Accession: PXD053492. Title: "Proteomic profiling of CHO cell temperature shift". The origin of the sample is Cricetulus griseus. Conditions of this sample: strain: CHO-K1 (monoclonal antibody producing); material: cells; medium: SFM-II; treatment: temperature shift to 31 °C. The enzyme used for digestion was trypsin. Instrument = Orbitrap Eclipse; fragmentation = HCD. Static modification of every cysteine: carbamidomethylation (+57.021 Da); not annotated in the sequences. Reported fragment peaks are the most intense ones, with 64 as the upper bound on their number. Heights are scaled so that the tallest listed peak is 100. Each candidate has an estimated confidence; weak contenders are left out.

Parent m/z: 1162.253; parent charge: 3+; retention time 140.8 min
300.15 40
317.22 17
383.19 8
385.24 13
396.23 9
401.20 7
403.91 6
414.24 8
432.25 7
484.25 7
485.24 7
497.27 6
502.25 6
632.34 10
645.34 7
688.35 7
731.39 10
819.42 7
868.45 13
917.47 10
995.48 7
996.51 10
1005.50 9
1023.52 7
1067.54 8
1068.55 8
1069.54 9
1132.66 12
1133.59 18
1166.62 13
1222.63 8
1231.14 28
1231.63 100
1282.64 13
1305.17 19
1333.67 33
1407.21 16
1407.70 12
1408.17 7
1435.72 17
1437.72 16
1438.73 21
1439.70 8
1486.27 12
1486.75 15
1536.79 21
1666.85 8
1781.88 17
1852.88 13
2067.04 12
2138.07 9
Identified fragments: no assignments
Plausible peptides: no reliable match
Measured neutral mass: 3483.737 Da